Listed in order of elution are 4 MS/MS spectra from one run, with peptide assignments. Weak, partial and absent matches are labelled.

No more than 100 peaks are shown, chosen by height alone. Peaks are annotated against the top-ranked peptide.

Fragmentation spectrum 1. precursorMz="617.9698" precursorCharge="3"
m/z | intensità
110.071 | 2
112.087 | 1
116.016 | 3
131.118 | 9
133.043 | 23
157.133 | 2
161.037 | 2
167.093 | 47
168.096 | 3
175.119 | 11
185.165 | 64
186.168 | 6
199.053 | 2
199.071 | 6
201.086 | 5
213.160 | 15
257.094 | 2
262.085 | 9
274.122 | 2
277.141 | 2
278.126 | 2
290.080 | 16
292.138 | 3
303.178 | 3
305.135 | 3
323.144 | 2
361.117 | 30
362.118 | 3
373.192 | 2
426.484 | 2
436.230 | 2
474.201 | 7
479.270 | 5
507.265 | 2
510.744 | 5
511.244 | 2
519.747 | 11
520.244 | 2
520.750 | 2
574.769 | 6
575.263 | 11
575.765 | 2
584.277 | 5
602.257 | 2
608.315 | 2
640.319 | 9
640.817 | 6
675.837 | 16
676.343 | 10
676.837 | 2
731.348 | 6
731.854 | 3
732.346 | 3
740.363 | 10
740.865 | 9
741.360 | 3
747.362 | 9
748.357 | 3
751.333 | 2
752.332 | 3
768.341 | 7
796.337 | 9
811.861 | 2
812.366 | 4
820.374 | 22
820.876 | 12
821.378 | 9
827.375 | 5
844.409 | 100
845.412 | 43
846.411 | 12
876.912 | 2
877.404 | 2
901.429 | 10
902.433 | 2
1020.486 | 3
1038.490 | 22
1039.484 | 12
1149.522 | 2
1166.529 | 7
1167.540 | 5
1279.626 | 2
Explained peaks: 175.119 = y1; 303.178 = y2; 747.362 = y6; 844.409 = y7; 1038.490 = y8; 519.747 = y8²⁺; 1279.626 = y10; 640.319 = y10²⁺; 675.837 = y11²⁺; 740.363 = y12²⁺; 820.374 = y13²⁺; 876.912 = y14²⁺; 213.160 = b2; 373.192 = b3; 827.375 = y7-NH3; 1149.522 = y9-NH3; 575.263 = y9-NH3²⁺; 731.348 = y12-H2O²⁺; 811.861 = y13-NH3²⁺; 185.165 = a2; 201.086 = internal EA; 262.085 = internal C[+57.0215]E-CO; 274.122 = internal LC[+57.0215]; 290.080 = internal C[+57.0215]E; 292.138 = internal H[+57.0215]P; 323.144 = internal QH[+57.0215]; 361.117 = internal C[+57.0215]EA; 436.230 = internal LQH[+57.0215]; 474.201 = internal LC[+57.0215]EA; 507.265 = internal ALQH[+57.0215]; 110.071 = imm. H; 112.087 = imm. R-NH3; 133.043 = imm. C(cam); 186.168 = a2 M+1; 362.118 = internal C[+57.0215]EA M+1; 520.244 = y8²⁺ M+1; 520.750 = y8²⁺ M+2; 575.765 = y9-NH3²⁺ M+1; 640.817 = y10²⁺ M+1; 676.343 = y11²⁺ M+1; 731.854 = y12-H2O²⁺ M+1; 740.865 = y12²⁺ M+1; 741.360 = y12²⁺ M+2; 812.366 = y13-NH3²⁺ M+1; 820.876 = y13²⁺ M+1; 821.378 = y13²⁺ M+2; 845.412 = y7 M+1; 846.411 = y7 M+2
Putative peptide: VLC[+57.0215]EALQH[+57.0215]PGC[+57.0215]NIQR (75%)

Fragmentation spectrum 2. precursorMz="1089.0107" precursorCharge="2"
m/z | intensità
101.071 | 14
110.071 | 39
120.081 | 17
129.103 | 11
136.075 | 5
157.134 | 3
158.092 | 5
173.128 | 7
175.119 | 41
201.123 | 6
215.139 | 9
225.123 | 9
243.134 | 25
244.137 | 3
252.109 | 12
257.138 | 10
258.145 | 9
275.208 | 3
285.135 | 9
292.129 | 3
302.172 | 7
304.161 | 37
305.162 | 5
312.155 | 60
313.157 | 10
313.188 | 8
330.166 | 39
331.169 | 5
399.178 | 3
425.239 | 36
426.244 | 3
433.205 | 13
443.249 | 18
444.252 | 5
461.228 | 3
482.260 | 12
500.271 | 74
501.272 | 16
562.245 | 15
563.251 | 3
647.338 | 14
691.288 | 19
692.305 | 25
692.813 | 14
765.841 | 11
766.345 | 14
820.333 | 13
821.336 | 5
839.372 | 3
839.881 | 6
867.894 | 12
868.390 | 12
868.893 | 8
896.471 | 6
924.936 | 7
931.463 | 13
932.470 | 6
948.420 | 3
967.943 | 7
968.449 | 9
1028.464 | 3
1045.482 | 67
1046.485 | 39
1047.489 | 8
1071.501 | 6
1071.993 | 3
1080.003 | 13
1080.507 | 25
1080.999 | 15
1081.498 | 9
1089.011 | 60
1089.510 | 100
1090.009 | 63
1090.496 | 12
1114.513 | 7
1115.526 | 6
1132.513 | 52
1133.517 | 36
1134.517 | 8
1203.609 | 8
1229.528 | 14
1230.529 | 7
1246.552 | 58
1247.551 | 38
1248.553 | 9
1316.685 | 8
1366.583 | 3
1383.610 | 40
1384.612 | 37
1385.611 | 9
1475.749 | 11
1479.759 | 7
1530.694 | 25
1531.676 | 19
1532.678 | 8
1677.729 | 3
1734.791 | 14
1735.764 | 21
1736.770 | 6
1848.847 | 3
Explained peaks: 175.119 = y1; 304.161 = y2; 433.205 = y3; 562.245 = y4; 691.288 = y5; 820.333 = y6; 948.420 = y7; 1045.482 = y8; 1132.513 = y9; 1246.552 = y10; 1383.610 = y11; 692.305 = y11²⁺; 1530.694 = y12; 765.841 = y12²⁺; 1677.729 = y13; 839.372 = y13²⁺; 1734.791 = y14; 867.894 = y14²⁺; 967.943 = y16²⁺; 243.134 = b2; 330.166 = b3; 443.249 = b4; 500.271 = b5; 647.338 = b6; 931.463 = b8; 158.092 = y1-NH3; 1229.528 = y10-NH3; 1366.583 = y11-NH3; 225.123 = b2-H2O; 312.155 = b3-H2O; 425.239 = b4-H2O; 482.260 = b5-H2O; 1028.464 = b9-NH3; 1114.513 = b10-H2O; 215.139 = a2; 302.172 = a3; 1080.003 = parent-H2O²⁺; 1080.507 = parent-NH3²⁺; 1089.011 = parent²⁺; 173.128 = internal LS-CO; 201.123 = internal LS; 252.109 = internal HN; 257.138 = internal FH-CO; 258.145 = internal KE; 285.135 = internal FH; 313.188 = internal SPK; 399.178 = internal FHN; 110.071 = imm. H; 120.081 = imm. F; 244.137 = b2 M+1; 305.162 = y2 M+1; 313.157 = b3-H2O M+1; 331.169 = b3 M+1; 426.244 = b4-H2O M+1; 444.252 = b4 M+1; 501.272 = b5 M+1; 563.251 = y4 M+1; 692.813 = y11²⁺ M+1; 766.345 = y12²⁺ M+1; 821.336 = y6 M+1; 839.881 = y13²⁺ M+1; 868.390 = y14²⁺ M+1; 868.893 = y14²⁺ M+2; 932.470 = b8 M+1; 968.449 = y16²⁺ M+1; 1046.485 = y8 M+1; 1047.489 = y8 M+2; 1089.510 = parent²⁺ M+1; 1090.009 = parent²⁺ M+2; 1115.526 = b10-H2O M+1; 1133.517 = y9 M+1; 1134.517 = y9 M+2; 1230.529 = y10-NH3 M+1; 1247.551 = y10 M+1; 1248.553 = y10 M+2; 1384.612 = y11 M+1; 1385.611 = y11 M+2
Putative peptide: [+27.9949]-TLSLGFFHNSPKEEEEER (90%)
Protein: NACHT, LRR and PYD domains-containing protein 3 (Nlrp3, Q8R4B8)
Protein positions: 676-693

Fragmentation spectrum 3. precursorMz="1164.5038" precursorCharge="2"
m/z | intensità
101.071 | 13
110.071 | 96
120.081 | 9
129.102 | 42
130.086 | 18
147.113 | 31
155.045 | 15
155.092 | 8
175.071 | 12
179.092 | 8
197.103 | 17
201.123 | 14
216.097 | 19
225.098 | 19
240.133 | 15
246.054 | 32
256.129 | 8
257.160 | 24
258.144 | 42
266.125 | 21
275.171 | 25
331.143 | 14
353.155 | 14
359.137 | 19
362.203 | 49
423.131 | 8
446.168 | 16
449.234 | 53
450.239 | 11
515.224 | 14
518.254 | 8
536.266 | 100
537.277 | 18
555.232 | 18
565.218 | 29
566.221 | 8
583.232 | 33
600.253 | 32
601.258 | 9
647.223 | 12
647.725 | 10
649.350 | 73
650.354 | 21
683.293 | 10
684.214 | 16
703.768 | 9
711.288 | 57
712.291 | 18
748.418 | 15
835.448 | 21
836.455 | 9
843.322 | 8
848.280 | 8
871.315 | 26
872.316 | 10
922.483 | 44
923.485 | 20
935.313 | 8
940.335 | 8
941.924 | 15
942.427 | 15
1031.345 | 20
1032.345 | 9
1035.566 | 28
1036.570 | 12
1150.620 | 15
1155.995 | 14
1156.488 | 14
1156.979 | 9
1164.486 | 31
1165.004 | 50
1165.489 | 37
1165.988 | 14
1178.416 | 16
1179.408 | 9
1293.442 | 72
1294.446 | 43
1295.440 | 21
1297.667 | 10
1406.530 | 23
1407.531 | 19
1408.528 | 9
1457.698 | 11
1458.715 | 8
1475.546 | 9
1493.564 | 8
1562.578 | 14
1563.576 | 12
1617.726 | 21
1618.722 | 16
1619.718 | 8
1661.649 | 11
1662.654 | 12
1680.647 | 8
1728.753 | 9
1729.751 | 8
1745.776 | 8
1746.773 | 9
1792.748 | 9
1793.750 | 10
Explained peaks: none made
Putative peptide: unassigned

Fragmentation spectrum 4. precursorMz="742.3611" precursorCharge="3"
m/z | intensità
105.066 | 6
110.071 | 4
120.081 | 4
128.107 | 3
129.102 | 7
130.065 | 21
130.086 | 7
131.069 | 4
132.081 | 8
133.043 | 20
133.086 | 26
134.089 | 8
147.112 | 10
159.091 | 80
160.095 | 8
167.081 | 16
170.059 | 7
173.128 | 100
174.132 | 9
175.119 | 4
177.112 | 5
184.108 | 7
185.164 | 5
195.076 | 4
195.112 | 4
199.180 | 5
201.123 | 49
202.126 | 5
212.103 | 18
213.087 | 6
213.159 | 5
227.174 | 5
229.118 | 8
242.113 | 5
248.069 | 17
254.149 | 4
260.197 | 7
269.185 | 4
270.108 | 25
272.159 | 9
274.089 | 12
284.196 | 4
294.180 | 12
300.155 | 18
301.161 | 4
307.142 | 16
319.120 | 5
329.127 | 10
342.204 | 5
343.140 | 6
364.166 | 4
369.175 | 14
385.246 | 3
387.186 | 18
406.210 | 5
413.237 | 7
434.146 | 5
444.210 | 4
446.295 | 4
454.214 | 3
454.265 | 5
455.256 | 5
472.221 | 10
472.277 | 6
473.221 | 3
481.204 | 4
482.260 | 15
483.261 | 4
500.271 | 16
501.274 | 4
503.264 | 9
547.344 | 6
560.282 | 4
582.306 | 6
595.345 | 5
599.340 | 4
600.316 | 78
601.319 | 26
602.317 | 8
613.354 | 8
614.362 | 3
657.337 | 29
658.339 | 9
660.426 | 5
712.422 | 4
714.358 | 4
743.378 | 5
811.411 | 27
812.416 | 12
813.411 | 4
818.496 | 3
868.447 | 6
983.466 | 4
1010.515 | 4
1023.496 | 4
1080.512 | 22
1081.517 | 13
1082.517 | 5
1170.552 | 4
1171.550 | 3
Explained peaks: 147.112 = y1; 307.142 = y2; 406.210 = y3; 503.264 = y4; 600.316 = y5; 714.358 = y6; 811.411 = y7; 983.466 = y8; 1080.512 = y9; 201.123 = b2; 272.159 = b3; 387.186 = b4; 500.271 = b5; 613.354 = b6; 712.422 = b7; 129.102 = y1-H2O; 130.086 = y1-NH3; 254.149 = b3-H2O; 369.175 = b4-H2O; 482.260 = b5-H2O; 595.345 = b6-H2O; 173.128 = a2; 472.277 = a5; 184.108 = internal PN-CO; 185.164 = internal IV-CO; 195.112 = internal PP; 199.180 = internal LI-CO; 212.103 = internal PN; 213.159 = internal IV; 227.174 = internal LI; 229.118 = internal DL; 242.113 = internal PD[+57.0215]-CO; 248.069 = internal SC[+57.0215]; 270.108 = internal PD[+57.0215]; 294.180 = internal PPV; 300.155 = internal LAD; 342.204 = internal DLI; 413.237 = internal LADL; 434.146 = internal SC[+57.0215]W; 454.214 = internal PPVC[+57.0215]; 481.204 = internal PD[+57.0215]PN; 133.043 = imm. C(cam); 159.091 = imm. W; 160.095 = imm. W M+1; 174.132 = a2 M+1; 202.126 = b2 M+1; 301.161 = internal LAD M+1; 483.261 = b5-H2O M+1; 501.274 = b5 M+1; 601.319 = y5 M+1; 602.317 = y5 M+2; 614.362 = b6 M+1; 812.416 = y7 M+1; 1081.517 = y9 M+1; 1082.517 = y9 M+2
Putative peptide: SLADLIVSC[+57.0215]WPD[+57.0215]PNPPVC[+57.0215]K (75%)

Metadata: The sample was prepared from Mus musculus. The proteins had been digested by trypsin. Run on Q Exactive HF, fragmented with HCD.